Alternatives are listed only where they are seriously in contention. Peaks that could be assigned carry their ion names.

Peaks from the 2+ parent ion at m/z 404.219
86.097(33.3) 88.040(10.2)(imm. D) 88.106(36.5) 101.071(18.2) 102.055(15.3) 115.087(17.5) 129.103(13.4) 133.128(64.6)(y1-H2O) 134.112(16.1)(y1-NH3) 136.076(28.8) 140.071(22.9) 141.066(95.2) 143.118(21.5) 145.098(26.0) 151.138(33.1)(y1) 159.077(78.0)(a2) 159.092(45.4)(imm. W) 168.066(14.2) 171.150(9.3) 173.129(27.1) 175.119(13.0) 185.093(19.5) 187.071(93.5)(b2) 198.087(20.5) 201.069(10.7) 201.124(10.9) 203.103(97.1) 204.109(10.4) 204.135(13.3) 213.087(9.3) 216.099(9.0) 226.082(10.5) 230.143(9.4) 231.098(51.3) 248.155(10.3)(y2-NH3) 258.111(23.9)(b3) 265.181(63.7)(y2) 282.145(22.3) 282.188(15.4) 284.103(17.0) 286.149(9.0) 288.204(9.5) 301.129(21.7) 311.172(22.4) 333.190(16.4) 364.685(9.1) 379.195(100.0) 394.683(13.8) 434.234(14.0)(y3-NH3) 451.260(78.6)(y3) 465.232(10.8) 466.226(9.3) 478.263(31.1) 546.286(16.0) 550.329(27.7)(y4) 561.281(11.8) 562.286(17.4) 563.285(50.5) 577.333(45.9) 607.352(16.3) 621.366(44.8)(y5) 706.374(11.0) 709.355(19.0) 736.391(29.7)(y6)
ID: ADAVWNK(+4.03) (0.99)
Monoisotopic mass: 806.4225 Da
Share of listed intensity explained: 35%
Backbone bonds with an ion: 6 of 6
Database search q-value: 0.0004
Neutral mass: 806.423 Da
Order not fixed by the main ion series: none

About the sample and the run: Sample origin: Homo sapiens. The enzyme used for digestion was trypsin. The peptide ions were fragmented by HCD; the mass spectrometer was Q Exactive Plus.